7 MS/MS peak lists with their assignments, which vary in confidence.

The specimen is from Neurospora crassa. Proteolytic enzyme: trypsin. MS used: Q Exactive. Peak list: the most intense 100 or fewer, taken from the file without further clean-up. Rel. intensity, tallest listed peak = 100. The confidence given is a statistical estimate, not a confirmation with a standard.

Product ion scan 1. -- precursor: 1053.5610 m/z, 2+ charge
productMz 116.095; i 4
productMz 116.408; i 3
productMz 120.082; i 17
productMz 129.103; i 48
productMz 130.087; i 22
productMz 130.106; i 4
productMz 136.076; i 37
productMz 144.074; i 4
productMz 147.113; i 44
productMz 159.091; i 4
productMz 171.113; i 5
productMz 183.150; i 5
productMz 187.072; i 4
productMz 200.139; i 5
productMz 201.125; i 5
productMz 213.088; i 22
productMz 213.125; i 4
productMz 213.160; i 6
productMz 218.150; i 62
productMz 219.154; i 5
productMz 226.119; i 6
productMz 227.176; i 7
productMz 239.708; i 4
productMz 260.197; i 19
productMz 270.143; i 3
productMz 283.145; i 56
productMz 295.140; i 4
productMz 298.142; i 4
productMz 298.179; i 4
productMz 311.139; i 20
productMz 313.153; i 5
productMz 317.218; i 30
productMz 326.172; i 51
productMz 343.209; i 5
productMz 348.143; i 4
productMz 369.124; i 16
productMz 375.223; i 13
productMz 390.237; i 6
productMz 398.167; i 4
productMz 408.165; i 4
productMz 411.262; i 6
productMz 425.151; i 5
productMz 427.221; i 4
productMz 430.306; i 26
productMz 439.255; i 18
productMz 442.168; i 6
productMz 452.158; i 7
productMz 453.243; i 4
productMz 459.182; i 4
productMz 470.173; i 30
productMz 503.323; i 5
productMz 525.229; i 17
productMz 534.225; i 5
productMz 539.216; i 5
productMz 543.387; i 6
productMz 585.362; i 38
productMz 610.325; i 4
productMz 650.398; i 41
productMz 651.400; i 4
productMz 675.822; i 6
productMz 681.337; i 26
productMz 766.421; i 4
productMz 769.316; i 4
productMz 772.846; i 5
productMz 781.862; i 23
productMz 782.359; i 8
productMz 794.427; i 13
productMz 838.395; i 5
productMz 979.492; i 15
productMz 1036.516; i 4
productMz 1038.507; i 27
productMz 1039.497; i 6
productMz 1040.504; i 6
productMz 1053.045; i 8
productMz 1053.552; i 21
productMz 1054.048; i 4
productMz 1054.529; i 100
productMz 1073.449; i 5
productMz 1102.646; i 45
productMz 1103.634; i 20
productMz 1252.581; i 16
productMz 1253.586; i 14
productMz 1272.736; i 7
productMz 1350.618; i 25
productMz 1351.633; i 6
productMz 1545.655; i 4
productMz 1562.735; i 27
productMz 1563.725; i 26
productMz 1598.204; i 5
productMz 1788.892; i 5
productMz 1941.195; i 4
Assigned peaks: y1 = 147.113; y2 = 218.150; y3 = 317.218; y4 = 430.306; y5 = 543.387; b2 = 311.139; b3 = 398.167; b7 = 769.316; b9 = 1038.507; b12 = 1350.618; b12^2+ = 675.822; b14 = 1562.735; b14^2+ = 781.862; b15^2+ = 838.395; b16 = 1788.892; y1-H2O = 129.103; y1-NH3 = 130.087; y2-H2O = 200.139; y2-NH3 = 201.125; b14-H2O^2+ = 772.846; a2 = 283.145; internal VA = 171.113; internal GE = 187.072; internal PD = 213.088; internal LV = 213.160; internal IL = 227.176; internal PTN-H2O = 295.140; internal PTN = 313.153; internal PDI = 326.172; internal PDIL = 439.255; internal PTNPD = 525.229; immonium F = 120.082; immonium Y = 136.076; y1-H2O isotope = 130.106; y2 isotope = 219.154; b14^2+ isotope = 782.359; b12 isotope = 1351.633; b14 isotope = 1563.725
Shortlist:
  YFSGENAIRPTNPDILVAK selected as M+1, probability 0.99
Modifications: none | Cleavages seen: 10 of 18 | Order taken from the database: Y1-F2, G4-A7, I8-R9, P10-N12, P13-D14

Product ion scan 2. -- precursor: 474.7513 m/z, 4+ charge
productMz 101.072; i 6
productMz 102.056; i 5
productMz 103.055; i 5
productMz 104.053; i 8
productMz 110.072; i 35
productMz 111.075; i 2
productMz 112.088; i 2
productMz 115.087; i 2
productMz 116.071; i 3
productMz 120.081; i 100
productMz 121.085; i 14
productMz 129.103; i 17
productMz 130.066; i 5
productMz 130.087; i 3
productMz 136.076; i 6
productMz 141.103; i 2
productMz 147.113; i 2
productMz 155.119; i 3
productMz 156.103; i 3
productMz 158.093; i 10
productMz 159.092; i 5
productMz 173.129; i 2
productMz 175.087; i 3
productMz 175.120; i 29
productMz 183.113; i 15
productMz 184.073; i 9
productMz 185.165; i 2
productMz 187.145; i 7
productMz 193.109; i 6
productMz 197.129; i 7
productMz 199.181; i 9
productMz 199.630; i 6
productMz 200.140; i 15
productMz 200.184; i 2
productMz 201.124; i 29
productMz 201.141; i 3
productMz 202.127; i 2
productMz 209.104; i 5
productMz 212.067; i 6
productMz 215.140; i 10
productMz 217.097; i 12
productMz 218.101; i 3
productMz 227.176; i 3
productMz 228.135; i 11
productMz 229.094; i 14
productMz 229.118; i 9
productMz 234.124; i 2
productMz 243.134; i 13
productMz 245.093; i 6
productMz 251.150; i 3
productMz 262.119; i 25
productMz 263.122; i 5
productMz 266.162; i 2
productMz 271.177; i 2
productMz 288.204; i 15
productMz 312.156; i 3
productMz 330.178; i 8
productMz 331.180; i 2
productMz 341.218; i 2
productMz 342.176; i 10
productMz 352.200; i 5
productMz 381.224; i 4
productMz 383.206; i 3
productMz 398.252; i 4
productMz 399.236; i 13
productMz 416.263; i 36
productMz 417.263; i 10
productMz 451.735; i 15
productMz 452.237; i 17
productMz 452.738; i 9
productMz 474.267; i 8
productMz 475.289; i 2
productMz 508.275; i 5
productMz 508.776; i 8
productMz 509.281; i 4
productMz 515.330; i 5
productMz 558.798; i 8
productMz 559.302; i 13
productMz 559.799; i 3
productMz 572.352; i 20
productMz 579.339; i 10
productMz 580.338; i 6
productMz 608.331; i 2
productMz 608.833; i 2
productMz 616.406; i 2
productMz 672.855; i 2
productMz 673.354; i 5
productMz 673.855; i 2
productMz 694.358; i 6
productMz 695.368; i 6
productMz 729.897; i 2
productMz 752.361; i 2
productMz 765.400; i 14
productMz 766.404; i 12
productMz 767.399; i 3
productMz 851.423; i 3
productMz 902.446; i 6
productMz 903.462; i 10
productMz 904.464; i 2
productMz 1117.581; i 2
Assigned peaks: y1 = 175.120; y2 = 288.204; y3 = 416.263; y4 = 515.330; y5 = 572.352; y6^2+ = 352.200; b2 = 229.094; b3 = 342.176; y1-NH3 = 158.093; y2-NH3 = 271.177; y3-H2O = 398.252; y3-NH3 = 399.236; b2-NH3 = 212.067; internal VQI = 341.218; immonium Q = 101.072; immonium E = 102.056; immonium M = 104.053; immonium H = 110.072; immonium R-NH3 = 112.088; immonium H isotope = 111.075; y3 isotope = 417.263
Shortlist:
  NNLVHKLEEDMGVQIR selected as M+1, probability 0.99
Modifications: none | Cleavages seen: 8 of 15 | Order taken from the database: V4-D10

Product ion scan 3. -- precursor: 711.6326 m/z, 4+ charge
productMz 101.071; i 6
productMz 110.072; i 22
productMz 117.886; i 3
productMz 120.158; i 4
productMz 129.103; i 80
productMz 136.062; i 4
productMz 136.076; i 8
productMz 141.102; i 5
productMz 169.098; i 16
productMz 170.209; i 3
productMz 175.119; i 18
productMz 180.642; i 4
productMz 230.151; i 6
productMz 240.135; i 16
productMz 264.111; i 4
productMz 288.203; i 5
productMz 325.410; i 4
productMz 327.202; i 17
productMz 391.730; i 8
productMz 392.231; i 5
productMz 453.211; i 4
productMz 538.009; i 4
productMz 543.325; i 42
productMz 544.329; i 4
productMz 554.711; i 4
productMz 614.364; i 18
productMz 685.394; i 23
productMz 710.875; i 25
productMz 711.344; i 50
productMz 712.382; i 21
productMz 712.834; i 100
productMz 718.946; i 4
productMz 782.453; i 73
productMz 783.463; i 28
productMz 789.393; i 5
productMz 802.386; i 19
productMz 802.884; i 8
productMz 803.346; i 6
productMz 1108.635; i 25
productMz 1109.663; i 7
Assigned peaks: y1 = 175.119; y2 = 288.203; y5 = 543.325; y6 = 614.364; y7 = 685.394; y8 = 782.453; y8^2+ = 391.730; b15-H2O^2+ = 802.386; internal PA-CO = 141.102; internal PA = 169.098; internal TK = 230.151; internal PAA = 240.135; internal PTK = 327.202; internal TVDH = 453.211; immonium H = 110.072; y8^2+ isotope = 392.231; y5 isotope = 544.329; y8 isotope = 783.463; b15-H2O^2+ isotope = 802.884
Shortlist:
  LKSDHHVTVDHAGHSIPTKPAAPASIR selected as M+1, probability 0.90
Modifications: none | Cleavages seen: 6 of 26 | Order taken from the database: L1-K19, P23-S25

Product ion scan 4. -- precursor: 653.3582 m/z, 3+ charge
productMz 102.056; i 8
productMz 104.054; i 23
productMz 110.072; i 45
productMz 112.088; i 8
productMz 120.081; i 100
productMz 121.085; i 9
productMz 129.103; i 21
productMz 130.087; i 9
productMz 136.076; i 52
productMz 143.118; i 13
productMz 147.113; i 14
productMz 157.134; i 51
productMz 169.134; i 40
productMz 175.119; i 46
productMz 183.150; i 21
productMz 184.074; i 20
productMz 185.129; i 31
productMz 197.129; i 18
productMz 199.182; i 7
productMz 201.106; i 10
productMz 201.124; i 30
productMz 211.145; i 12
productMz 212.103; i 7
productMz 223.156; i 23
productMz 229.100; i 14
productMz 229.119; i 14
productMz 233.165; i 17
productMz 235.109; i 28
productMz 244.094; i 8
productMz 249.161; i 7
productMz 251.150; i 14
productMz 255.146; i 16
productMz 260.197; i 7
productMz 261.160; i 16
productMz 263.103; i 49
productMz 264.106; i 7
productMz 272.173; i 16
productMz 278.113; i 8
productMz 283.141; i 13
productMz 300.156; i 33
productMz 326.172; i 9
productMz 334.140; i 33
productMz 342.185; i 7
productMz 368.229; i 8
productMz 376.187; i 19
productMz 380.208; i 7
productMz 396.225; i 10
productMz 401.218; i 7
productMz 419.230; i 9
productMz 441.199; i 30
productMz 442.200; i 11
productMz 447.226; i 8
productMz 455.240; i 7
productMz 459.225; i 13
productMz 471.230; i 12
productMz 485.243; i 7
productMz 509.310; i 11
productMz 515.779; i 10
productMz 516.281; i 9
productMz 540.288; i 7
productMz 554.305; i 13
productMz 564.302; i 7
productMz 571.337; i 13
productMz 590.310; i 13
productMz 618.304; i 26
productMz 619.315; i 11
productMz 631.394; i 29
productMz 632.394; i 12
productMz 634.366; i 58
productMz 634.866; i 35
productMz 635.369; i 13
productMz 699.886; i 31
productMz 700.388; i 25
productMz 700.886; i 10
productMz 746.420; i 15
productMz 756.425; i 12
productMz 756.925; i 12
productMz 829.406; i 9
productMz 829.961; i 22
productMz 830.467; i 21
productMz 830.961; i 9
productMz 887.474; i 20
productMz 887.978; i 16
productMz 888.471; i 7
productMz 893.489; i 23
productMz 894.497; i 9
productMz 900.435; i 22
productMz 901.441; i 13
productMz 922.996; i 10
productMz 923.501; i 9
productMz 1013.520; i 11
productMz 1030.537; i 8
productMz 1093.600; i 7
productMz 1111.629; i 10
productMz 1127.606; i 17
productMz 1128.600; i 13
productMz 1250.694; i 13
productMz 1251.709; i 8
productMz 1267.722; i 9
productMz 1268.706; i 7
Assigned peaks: y1 = 175.119; y4 = 571.337; y10 = 1267.722; y10^2+ = 634.366; y11^2+ = 699.886; y12^2+ = 756.425; y13^2+ = 829.961; y14^2+ = 887.474; y15^2+ = 922.996; b2 = 185.129; b3 = 300.156; b4 = 447.226; y4-NH3 = 554.305; y10-NH3 = 1250.694; a2 = 157.134; a4 = 419.230; internal ADF = 334.140; internal LMP = 342.185; internal DFL = 376.187; internal PMLE = 471.230; immonium E = 102.056; immonium M = 104.054; immonium R-NH3 = 112.088; immonium F = 120.081; immonium F isotope = 121.085; y10^2+ isotope = 634.866; y10^2+ 2nd isotope = 635.369; y11^2+ isotope = 700.388; y11^2+ 2nd isotope = 700.886; y12^2+ isotope = 756.925; y13^2+ isotope = 830.467; y14^2+ isotope = 887.978; y15^2+ isotope = 923.501
Shortlist:
  IADFLMPMLELIPE(me)RR, probability 0.70
  IADFLMPMLELIPER(me)R, probability 0.10
  IADFLMPMLE(me)LIPERR, probability 0.05

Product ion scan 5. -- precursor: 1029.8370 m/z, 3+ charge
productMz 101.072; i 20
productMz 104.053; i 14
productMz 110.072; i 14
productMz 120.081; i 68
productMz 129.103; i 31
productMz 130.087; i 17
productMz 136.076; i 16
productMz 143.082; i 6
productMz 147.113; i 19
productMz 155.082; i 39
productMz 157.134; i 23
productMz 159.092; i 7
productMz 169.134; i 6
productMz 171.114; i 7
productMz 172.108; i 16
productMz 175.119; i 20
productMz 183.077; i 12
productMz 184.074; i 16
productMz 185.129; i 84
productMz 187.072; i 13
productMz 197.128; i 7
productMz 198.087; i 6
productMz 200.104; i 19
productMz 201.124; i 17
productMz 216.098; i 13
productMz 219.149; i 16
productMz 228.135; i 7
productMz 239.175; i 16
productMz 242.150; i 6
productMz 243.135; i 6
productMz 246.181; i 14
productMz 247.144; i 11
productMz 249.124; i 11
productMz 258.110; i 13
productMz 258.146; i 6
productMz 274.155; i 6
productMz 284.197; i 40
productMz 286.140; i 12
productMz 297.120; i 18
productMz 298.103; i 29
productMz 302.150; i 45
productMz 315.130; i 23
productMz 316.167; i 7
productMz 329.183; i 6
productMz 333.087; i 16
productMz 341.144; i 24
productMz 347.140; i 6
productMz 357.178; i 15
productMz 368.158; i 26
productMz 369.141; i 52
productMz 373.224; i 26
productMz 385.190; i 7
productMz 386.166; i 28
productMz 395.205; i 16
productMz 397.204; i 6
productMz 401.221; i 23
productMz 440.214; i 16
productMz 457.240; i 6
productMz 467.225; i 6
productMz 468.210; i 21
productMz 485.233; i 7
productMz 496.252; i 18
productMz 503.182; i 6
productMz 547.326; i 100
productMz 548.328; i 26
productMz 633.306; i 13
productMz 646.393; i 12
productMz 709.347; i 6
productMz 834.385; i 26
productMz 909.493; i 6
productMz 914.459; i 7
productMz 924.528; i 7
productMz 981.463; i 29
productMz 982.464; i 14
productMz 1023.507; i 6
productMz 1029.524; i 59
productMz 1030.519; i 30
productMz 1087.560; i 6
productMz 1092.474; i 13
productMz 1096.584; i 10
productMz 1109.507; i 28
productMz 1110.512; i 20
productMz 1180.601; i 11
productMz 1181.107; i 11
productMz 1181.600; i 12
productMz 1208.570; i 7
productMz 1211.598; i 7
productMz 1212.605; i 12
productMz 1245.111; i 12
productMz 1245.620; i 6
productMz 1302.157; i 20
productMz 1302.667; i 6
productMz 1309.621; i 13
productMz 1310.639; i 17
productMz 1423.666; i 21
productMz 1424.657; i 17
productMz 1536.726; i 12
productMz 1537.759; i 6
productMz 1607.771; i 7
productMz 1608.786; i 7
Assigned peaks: y1 = 175.119; y3 = 395.205; y4 = 496.252; y5 = 633.306; y7 = 834.385; y8 = 981.463; y9 = 1109.507; y10 = 1208.570; y11 = 1309.621; y12 = 1423.666; y13 = 1536.726; y14 = 1607.771; b2 = 185.129; b3 = 284.197; y9-NH3 = 1092.474; a2 = 157.134; parent-H2O^3+ = 1023.507; internal VAA = 242.150; internal SLG = 258.146; internal DVA = 286.140; internal QSL = 329.183; internal GC(cam)D = 333.087; internal SMQ = 347.140; internal DVAA = 357.178; immonium Q = 101.072; immonium M = 104.053; immonium H = 110.072; immonium F = 120.081; immonium Y = 136.076; y8 isotope = 982.464; y9 isotope = 1110.512; y12 isotope = 1424.657; y14 isotope = 1608.786
Shortlist:
  IAVFSMQSLGC(cam)DVAALNTVQFSNHTGYR selected as M+1, probability 0.98
Modifications: carbamidomethylation on C11 | Cleavages seen: 14 of 27 | Order taken from the database: I1-A2, F4-A14, S22-N23, G26-Y27

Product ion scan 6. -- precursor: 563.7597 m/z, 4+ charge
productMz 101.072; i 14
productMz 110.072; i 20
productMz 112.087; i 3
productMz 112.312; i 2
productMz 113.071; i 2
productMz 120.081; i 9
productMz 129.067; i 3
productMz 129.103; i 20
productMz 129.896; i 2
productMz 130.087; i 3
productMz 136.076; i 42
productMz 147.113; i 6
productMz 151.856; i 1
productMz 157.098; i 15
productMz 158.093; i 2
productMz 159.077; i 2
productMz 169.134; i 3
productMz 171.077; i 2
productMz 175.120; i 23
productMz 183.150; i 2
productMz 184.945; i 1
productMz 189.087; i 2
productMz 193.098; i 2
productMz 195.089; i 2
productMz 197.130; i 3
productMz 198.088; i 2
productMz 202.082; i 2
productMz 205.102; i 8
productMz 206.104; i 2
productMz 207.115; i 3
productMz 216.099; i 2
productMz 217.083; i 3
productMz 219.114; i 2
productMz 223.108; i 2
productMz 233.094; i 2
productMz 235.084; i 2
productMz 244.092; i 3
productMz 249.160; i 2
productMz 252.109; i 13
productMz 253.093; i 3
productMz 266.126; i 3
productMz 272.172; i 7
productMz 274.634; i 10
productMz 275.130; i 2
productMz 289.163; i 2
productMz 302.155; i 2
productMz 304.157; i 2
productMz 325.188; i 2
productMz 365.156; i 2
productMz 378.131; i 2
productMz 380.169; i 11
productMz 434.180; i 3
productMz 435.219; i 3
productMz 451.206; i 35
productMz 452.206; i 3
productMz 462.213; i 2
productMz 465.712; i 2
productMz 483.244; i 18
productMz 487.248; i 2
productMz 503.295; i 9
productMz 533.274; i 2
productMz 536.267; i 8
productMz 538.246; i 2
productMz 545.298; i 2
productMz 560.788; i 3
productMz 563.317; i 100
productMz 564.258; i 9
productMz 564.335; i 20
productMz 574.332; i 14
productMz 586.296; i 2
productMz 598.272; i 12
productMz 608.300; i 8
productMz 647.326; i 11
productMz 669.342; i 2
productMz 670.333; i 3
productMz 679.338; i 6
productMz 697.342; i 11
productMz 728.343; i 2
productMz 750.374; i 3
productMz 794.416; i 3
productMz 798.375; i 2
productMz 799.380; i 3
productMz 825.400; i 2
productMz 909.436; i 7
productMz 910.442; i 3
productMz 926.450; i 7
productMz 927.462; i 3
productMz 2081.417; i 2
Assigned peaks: y1 = 175.120; y2 = 289.163; y4 = 483.244; y5 = 598.272; y6 = 697.342; y7 = 825.400; y8 = 926.450; b2 = 252.109; b3 = 380.169; b4 = 451.206; b5^2+ = 274.634; b6 = 647.326; y1-NH3 = 158.093; y3-NH3^2+ = 205.102; b2-NH3 = 235.084; b4-NH3 = 434.180; internal PV-CO = 169.134; internal GH = 195.089; internal PV = 197.130; internal NT-H2O = 198.088; internal SN = 202.082; internal NT = 216.099; internal QD = 244.092; internal HQ = 266.126; internal PVQ = 325.188; immonium Q = 101.072; immonium H = 110.072; immonium R-NH3 = 112.087; immonium Y = 136.076; b4 isotope = 452.206
Shortlist:
  NHQAPVQDAYSNTQVDGHNR selected as M+1, probability 0.75
  NHQAPVQDAYSN(deam)TQVDGHNR, probability 0.20
  NHQAPVQ(deam)DAYSNTQVDGHNR, probability 0.05

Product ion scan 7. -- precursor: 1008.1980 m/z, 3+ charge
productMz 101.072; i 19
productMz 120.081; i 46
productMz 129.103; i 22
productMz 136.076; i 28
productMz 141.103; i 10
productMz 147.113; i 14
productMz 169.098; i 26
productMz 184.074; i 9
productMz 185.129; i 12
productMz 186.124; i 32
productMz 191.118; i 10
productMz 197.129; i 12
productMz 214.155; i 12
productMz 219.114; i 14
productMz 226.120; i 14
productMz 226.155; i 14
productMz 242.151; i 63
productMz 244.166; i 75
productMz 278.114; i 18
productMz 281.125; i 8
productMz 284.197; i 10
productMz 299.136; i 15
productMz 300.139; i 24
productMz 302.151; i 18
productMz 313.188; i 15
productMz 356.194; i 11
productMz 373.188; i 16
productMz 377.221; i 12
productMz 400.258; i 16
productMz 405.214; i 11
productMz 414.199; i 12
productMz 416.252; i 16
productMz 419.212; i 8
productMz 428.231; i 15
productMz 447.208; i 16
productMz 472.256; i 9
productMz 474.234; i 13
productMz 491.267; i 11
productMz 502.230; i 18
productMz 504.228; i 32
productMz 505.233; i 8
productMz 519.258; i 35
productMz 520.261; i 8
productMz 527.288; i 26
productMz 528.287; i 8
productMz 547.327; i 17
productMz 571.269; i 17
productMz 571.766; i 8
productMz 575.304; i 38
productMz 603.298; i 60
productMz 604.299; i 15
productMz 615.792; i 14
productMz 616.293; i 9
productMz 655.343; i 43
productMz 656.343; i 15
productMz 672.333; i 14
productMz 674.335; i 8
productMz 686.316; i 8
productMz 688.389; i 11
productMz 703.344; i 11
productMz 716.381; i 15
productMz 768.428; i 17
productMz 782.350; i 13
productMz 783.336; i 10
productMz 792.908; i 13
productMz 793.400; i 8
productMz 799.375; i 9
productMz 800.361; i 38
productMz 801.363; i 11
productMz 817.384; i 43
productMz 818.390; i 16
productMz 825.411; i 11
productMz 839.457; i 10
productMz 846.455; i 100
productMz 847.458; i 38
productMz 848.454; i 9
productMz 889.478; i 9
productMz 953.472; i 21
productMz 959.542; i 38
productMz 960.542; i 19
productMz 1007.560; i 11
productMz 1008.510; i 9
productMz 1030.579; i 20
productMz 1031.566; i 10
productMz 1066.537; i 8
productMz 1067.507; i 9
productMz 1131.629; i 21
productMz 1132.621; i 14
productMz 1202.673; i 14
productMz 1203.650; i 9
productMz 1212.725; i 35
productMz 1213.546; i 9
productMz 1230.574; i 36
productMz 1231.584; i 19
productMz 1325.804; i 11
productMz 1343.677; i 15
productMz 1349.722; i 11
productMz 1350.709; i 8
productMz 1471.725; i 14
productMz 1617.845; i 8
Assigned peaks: y1 = 147.113; y2 = 244.166; y4 = 400.258; y5 = 547.327; y8 = 846.455; y9 = 959.542; y10 = 1030.579; y11 = 1131.629; y12 = 1202.673; y13 = 1349.722; b3 = 242.151; b4 = 405.214; b5 = 519.258; b7 = 703.344; b8 = 817.384; y1-H2O = 129.103; y2-H2O = 226.155; b5-NH3 = 502.230; b7-NH3 = 686.316; b8-H2O = 799.375; b8-NH3 = 800.361; a2 = 101.072; a3 = 214.155; a4 = 377.221; internal NPS-H2O = 281.125; internal NPS = 299.136; internal PAM = 300.139; internal AIQ = 313.188; internal PAMF = 447.208; internal PAMFG = 504.228; internal PAMFGV = 603.298; immonium F = 120.081; immonium Y = 136.076; internal PAMFG isotope = 505.233; b5 isotope = 520.261; internal PAMFGV isotope = 604.299; b8-NH3 isotope = 801.363; b8 isotope = 818.390; y8 isotope = 847.458; y8 2nd isotope = 848.454; y9 isotope = 960.542
Shortlist:
  AGLYNPSNP(ox)STGAIQIAFATALPAMFGVPK selected as M+2, probability 0.90
  AGLYNPSNPSTGAIQIAFATALPAM(ox)FGVPK selected as M+2, probability 0.10
Modifications: oxidation on P9 | Cleavages seen: 15 of 29 | Order taken from the database: A1-L3, P6-S7, P9-A17, P23-M25, G27-V28